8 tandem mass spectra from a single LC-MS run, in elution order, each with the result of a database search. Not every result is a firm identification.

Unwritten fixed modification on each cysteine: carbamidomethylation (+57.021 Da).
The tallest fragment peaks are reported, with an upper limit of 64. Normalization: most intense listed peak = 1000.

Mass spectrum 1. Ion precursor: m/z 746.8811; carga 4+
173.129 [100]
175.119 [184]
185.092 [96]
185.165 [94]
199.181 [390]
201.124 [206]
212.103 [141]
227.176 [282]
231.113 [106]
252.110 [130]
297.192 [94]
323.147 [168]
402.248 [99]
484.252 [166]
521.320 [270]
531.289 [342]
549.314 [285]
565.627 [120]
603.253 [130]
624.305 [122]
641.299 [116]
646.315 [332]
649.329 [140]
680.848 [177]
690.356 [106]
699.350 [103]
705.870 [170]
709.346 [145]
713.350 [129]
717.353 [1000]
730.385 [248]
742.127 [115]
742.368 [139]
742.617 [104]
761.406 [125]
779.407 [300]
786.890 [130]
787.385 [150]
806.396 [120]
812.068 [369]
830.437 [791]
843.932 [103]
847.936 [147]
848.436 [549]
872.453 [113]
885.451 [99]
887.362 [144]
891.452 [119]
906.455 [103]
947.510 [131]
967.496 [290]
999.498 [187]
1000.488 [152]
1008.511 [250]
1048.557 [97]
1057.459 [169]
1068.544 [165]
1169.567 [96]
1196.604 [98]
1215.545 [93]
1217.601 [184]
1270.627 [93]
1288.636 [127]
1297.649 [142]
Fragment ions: {"175.119": "y1 +R", "402.248": "y3 +IN", "531.289": "y4 +E", "646.315": "y5 +D", "717.353": "y6 +A", "830.437": "y7 +L", "1068.544": "y9 +TH", "1196.604": "y10 +Q", "1297.649": "y11 +T", "649.329": "y11++", "705.870": "y12++ +L", "779.407": "y13++ +F", "847.936": "y14++ +H", "565.627": "y14+++", "891.452": "y15++ +S", "1217.601": "y21++", "812.068": "y21+++", "227.176": "b2 +LL", "549.314": "b5 +ANH", "967.496": "b9", "484.252": "b9++", "1288.636": "b12 +SFS", "713.350": "b13++ +H", "786.890": "b14++ +F", "1008.511": "b18++", "1270.627": "b12-H2O", "999.498": "b18-H2O++", "199.181": "a2", "521.320": "a5", "742.127": "precursor-NH3++++", "185.092": "int(PS)", "252.110": "int(NH)", "323.147": "int(ANH)", "787.385": "b14++ 13C", "848.436": "y14++ 13C"}
Call: LLANHPSFSSFSHFLTQTHLADEINR with an M+2 precursor (99%)
Calculated mass: 2981.4784 Da | Stretches of unproven order: A3-H5, P6-S9, S10-F11, I24-N25

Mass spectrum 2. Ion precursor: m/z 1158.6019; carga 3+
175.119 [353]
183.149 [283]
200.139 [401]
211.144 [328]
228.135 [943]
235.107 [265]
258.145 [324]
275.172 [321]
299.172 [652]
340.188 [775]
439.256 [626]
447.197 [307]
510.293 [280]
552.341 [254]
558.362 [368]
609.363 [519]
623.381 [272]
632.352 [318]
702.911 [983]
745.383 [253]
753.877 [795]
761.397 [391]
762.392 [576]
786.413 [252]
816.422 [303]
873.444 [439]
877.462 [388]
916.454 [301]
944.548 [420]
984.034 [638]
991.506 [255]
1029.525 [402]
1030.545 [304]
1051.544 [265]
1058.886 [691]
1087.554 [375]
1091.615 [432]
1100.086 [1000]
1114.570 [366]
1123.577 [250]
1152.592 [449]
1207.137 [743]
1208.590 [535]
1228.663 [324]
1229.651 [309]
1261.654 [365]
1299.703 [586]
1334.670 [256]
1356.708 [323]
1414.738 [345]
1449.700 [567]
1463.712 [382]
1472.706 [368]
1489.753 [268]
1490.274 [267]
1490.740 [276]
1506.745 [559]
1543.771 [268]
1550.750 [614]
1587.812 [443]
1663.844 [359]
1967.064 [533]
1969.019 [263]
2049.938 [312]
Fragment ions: {"275.172": "y2 +QK", "558.362": "y5 +GLI", "944.548": "y9", "1091.615": "y10 +F", "1228.663": "y11 +H", "1299.703": "y12 +A", "1414.738": "y13 +D", "1967.064": "y19", "984.034": "y19++", "1207.137": "y23++", "1356.708": "y27++", "1489.753": "y29++ +HE", "1587.812": "y31++ +PV", "1058.886": "y31+++", "228.135": "b2 +NL", "299.172": "b3 +A", "632.352": "b6 +PVH", "761.397": "b7 +E", "1506.745": "b15", "753.877": "b15++", "1087.554": "b22++", "1663.844": "b33++", "258.145": "y2-NH3", "1114.570": "b23-NH3++", "1449.700": "b29-NH3++", "200.139": "a2", "1152.592": "precursor-NH3+++", "183.149": "int(PL-CO)", "211.144": "int(PL)", "447.197": "int(PPHD)"}
Call: NLAPVHEGGGKPPHDPLASAIDAHFGSLEGLIQK with an M+1 precursor (90%)
Calculated mass: 3471.7899 Da | Stretches of unproven order: N1-L2, P4-V5, G8-K11, P12-D15, P16-I21, G26-E29, G30-I32

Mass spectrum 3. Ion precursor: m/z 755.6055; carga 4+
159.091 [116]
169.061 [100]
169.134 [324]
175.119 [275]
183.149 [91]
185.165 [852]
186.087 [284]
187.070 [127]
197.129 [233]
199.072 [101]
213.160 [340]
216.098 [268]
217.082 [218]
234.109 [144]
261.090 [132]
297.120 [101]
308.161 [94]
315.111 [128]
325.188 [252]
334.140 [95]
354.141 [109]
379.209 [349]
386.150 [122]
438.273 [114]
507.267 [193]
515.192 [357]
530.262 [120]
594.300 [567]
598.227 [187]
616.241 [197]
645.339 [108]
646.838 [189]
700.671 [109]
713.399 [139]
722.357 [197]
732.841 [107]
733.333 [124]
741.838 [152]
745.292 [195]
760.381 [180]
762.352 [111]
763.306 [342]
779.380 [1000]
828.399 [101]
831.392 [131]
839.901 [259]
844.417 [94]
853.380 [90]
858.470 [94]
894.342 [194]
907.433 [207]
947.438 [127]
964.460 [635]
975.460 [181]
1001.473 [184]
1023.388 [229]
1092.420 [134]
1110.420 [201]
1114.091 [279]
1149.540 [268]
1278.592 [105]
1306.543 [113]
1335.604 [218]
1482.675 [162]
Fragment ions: {"175.119": "y1 +R", "379.209": "y3 +GF", "507.267": "y4 +Q", "594.300": "y5 +S", "722.357": "y6 +Q", "779.380": "y7 +G", "907.433": "y8 +Q", "964.460": "y9 +G", "1149.540": "y11 +GQ", "1278.592": "y12 +E", "1335.604": "y13 +G", "1482.675": "y14 +F", "741.838": "y14++", "839.901": "y16++ +PV", "213.160": "b2 +VI", "828.399": "b8", "975.460": "b9 +F", "762.352": "y7-NH3", "947.438": "y9-NH3", "732.841": "y14-H2O++", "733.333": "y14-NH3++", "831.392": "y16-NH3++", "185.165": "a2", "169.061": "int(GE-H2O)", "169.134": "int(PV-CO)", "186.087": "int(GQ)", "187.070": "int(GE)", "197.129": "int(PV)", "199.072": "int(ES-H2O)", "216.098": "int(QS)", "217.082": "int(ES)", "315.111": "int(PGC)", "334.140": "int(FGE)", "386.150": "int(PGCA)", "515.192": "int(PGCAE)", "530.262": "int(PVFGE)", "616.241": "int(PGCAET)"}
Call: VIPGCAETFM[+15.9949]ESPVFGEGQGQGQSQGFR with an M+3 precursor (98%)
Calculated mass: 3015.3491 Da | Protein match: 12S seed storage protein CRB (CRB, P15456) | Species: Arabidopsis thaliana | Stretches of unproven order: V1-I2, P3-T8, M10-S12, P13-V14, G18-Q19, G26-F27

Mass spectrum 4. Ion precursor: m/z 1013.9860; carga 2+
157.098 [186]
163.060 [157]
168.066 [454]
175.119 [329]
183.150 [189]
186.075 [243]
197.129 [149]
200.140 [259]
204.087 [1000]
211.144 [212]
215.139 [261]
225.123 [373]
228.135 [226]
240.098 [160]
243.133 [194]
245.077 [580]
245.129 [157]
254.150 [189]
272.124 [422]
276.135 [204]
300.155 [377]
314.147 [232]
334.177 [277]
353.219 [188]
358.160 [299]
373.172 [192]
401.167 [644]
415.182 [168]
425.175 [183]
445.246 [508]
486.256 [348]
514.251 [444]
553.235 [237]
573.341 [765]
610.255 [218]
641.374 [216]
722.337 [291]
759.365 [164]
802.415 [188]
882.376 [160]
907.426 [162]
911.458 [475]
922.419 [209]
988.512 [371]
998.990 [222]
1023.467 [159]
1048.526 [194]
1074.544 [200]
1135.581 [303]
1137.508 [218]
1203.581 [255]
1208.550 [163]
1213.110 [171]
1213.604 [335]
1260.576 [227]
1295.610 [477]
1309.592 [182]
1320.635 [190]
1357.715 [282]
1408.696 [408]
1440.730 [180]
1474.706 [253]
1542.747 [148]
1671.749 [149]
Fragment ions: {"175.119": "y1 +R", "1074.544": "y10", "1203.581": "y11 +E", "1474.706": "y14 +GDV", "276.135": "b2 +FQ"}
Call: FQEFGDVEAEIAEVGTER with an M+1 precursor (50%); or something else (50%)

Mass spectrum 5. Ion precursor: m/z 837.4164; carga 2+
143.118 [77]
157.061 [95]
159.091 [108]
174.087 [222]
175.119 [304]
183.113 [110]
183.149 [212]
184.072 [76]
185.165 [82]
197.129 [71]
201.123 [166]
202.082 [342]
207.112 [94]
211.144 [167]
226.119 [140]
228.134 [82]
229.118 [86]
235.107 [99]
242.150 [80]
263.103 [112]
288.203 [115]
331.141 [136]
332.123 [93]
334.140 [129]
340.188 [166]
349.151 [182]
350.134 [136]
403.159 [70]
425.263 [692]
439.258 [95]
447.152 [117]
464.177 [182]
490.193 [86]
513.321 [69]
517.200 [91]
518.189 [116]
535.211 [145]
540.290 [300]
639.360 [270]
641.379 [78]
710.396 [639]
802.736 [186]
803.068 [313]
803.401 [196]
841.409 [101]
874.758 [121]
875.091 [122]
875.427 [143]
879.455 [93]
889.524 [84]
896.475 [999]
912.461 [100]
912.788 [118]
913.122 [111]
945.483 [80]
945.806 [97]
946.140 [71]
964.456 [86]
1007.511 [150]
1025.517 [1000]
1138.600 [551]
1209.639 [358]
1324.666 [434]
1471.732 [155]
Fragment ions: {"175.119": "y1 +R", "288.203": "y2 +L", "425.263": "y3 +H", "540.290": "y4 +D", "639.360": "y5 +V", "710.396": "y6 +A", "896.475": "y7 +W", "1025.517": "y8 +E", "1138.600": "y9 +L", "1209.639": "y10 +A", "1324.666": "y11 +D", "1471.732": "y12 +F", "202.082": "b2 +NS", "349.151": "b3 +F", "464.177": "b4 +D", "535.211": "b5 +A", "879.455": "y7-NH3", "1007.511": "y8-H2O", "184.072": "b2-H2O", "331.141": "b3-H2O", "332.123": "b3-NH3", "447.152": "b4-NH3", "517.200": "b5-H2O", "518.189": "b5-NH3", "174.087": "a2", "207.112": "int(SF-CO)", "235.107": "int(SF)", "263.103": "int(FD)", "334.140": "int(FDA)", "350.134": "int(SFD)", "159.091": "imm W"}
Call: NSFDALEWAVDHLR with an M+1 precursor (99%)
Calculated mass: 1671.8005 Da | Stretches of unproven order: N1-S2

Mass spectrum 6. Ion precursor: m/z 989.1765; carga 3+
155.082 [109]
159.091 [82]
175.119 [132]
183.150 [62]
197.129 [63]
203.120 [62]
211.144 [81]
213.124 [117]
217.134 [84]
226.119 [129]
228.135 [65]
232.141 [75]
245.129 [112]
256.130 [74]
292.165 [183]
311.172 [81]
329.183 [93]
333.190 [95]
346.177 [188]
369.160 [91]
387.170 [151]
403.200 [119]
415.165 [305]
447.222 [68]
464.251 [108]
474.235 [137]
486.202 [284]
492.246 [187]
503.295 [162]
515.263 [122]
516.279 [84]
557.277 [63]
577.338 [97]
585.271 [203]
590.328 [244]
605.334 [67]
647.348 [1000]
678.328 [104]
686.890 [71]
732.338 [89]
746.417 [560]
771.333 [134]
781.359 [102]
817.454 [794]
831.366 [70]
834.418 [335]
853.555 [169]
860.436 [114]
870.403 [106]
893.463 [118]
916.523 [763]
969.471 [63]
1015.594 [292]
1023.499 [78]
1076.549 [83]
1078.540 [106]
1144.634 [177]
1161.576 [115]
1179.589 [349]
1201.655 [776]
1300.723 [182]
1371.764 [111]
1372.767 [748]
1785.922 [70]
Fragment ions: {"175.119": "y1 +R", "232.141": "y2 +G", "333.190": "y3 +T", "503.295": "y5 +GL", "590.328": "y6 +S", "647.348": "y7 +G", "746.417": "y8 +V", "817.454": "y9 +A", "916.523": "y10 +V", "1015.594": "y11 +V", "1144.634": "y12 +E", "1201.655": "y13 +G", "1300.723": "y14 +V", "1371.764": "y15 +A", "1785.922": "y19", "893.463": "y19++", "834.418": "b8", "1078.540": "b10 +PF", "1179.589": "b11 +T", "1161.576": "b11-H2O", "292.165": "a3", "155.082": "int(PG)", "217.134": "int(PF-CO)", "228.135": "int(AVG)", "245.129": "int(PF)", "256.130": "int(PAS)", "329.183": "int(GLTG)", "346.177": "int(PFT)", "387.170": "int(PASM)", "403.200": "int(FTPG)", "415.165": "int(PGME)", "486.202": "int(PGMEA)", "585.271": "int(PGMEAV)", "1372.767": "y15 13C"}
Call: GVYKPASMPFTPGMEAVGEVVAVGSGLTGR with an M+1 precursor (99%)
Calculated mass: 2963.4885 Da | Stretches of unproven order: G1-M8, P9-F10, P12-E15, G26-L27

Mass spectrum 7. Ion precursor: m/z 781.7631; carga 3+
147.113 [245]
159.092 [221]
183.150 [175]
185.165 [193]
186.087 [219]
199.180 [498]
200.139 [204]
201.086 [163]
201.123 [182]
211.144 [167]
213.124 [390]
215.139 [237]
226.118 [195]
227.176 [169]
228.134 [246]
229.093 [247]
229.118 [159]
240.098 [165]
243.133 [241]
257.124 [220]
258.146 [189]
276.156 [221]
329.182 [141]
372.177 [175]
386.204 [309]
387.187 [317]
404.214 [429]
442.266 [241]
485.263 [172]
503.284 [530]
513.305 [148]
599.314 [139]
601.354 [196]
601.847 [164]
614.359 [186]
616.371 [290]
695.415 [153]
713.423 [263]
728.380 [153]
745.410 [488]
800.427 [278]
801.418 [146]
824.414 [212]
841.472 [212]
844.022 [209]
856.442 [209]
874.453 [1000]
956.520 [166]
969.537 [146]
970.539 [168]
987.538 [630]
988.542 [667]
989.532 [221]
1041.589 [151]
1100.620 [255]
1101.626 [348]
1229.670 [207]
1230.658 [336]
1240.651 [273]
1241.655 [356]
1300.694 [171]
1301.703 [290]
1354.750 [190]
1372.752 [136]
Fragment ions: {"147.113": "y1 +K", "276.156": "y2 +E", "404.214": "y3 +Q", "503.284": "y4 +V", "616.371": "y5 +L", "745.410": "y6 +E", "874.453": "y7 +E", "987.538": "y8 +I", "1100.620": "y9 +L", "1229.670": "y10 +E", "1300.694": "y11 +A", "200.139": "b2 +AK", "329.182": "b3 +E", "442.266": "b4 +I", "513.305": "b5 +A", "614.359": "b6 +T", "713.423": "b7 +V", "841.472": "b8 +Q", "969.537": "b9 +Q", "1240.651": "b12 +AAE", "258.146": "y2-H2O", "386.204": "y3-H2O", "387.187": "y3-NH3", "728.380": "y6-NH3", "856.442": "y7-H2O", "213.124": "b4-NH3++", "695.415": "b7-H2O", "199.180": "int(LI-CO)", "201.086": "int(AE)", "201.123": "int(TV)", "215.139": "int(EI-CO)", "227.176": "int(LI)", "228.134": "int(VQ)", "243.133": "int(EI)", "257.124": "int(QQ)", "372.177": "int(IEE)", "485.263": "int(ELIE)", "970.539": "b9 13C", "988.542": "y8 13C", "1101.626": "y9 13C", "1241.655": "b12 13C", "1301.703": "y11 13C"}
Call: AKEIATVQQAAELIEELVQEK with an M+3 precursor (90%)
Calculated mass: 2339.2584 Da | Stretches of unproven order: A1-K2

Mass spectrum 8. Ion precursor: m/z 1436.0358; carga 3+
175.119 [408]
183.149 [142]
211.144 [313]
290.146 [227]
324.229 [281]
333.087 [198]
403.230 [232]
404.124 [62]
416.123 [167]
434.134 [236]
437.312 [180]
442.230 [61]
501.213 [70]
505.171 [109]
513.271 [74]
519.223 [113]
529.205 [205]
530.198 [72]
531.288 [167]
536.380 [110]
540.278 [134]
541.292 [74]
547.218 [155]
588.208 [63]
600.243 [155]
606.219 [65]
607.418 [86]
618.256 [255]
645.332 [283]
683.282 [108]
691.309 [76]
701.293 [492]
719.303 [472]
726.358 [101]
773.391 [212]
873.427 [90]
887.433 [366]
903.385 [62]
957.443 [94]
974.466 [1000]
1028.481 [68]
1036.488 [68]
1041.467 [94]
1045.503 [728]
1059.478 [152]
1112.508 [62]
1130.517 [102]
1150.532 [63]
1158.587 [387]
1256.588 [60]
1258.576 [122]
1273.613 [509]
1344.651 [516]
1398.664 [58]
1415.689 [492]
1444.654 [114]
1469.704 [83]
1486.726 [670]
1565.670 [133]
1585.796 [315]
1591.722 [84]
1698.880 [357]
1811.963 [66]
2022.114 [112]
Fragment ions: {"175.119": "y1 +R", "290.146": "y2 +D", "403.230": "y3 +L", "531.288": "y4 +Q", "645.332": "y5 +N", "773.391": "y6 +Q", "887.433": "y7 +N", "974.466": "y8 +S", "1045.503": "y9 +A", "1158.587": "y10 +L", "1273.613": "y11 +D", "1344.651": "y12 +A", "1415.689": "y13 +A", "1486.726": "y14 +A", "1585.796": "y15 +V", "1698.880": "y16 +L", "1811.963": "y17 +I", "2022.114": "y19 +PL", "333.087": "b3 +CGD", "434.134": "b4 +T", "547.218": "b5 +I", "618.256": "b6 +A", "719.303": "b7 +T", "903.385": "b9 +PS", "1059.478": "b11 +GV", "1130.517": "b12 +A", "1258.576": "b13 +Q", "1444.654": "b14 +W", "1591.722": "b15 +F", "957.443": "y8-NH3", "1028.481": "y9-NH3", "1256.588": "y11-NH3", "1398.664": "y13-NH3", "1469.704": "y14-NH3", "416.123": "b4-H2O", "529.205": "b5-H2O", "600.243": "b6-H2O", "701.293": "b7-H2O", "1041.467": "b11-H2O", "1112.508": "b12-H2O", "519.223": "a5", "691.309": "a7", "183.149": "int(PL-CO)", "211.144": "int(PL)", "324.229": "int(PLI)", "437.312": "int(PLIL)", "536.380": "int(PLILV)", "540.278": "int(PSGVAQ)", "607.418": "int(PLILVA)"}
Call: CGDTIATPSGVAQWFYNNGNEPLILVAAADLASNQNQLDR with an M+2 precursor (60%); or CGDTIATPSGVAQWFYNN[+0.9840]GNEPLILVAAADLASNQNQLDR with an M+1 precursor (25%); or CGDTIATPSGVAQWFYN[+0.9840]NGNEPLILVAAADLASNQNQLDR with an M+1 precursor (5%); or CGDTIATPSGVAQWFYNNGN[+0.9840]EPLILVAAADLASNQNQLDR with an M+1 precursor (5%)
The extra dalton could be deamidation or an isotope peak.
Protein match: 12S seed storage protein CRB (CRB, P15456) | Species: Arabidopsis thaliana

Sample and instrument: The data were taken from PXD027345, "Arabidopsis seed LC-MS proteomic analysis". Source species: Arabidopsis thaliana. The study follows total protein levels in Arabidopsis seeds at five physiological stages of germination: dry seed and 6, 26, 48 and 72 hours after imbibition, each in three biological replicates. The proteome was compared with total and polysome-associated mRNA from the same extracts to test whether changes in polysome association precede changes in protein abundance. Sample details: strain: Columbia-0; material: germinating seeds; genotype: wild type; extract: total protein, chloroform/methanol precipitation, tryptic digest. Enzyme: trypsin. These are HCD spectra acquired on Q Exactive HF.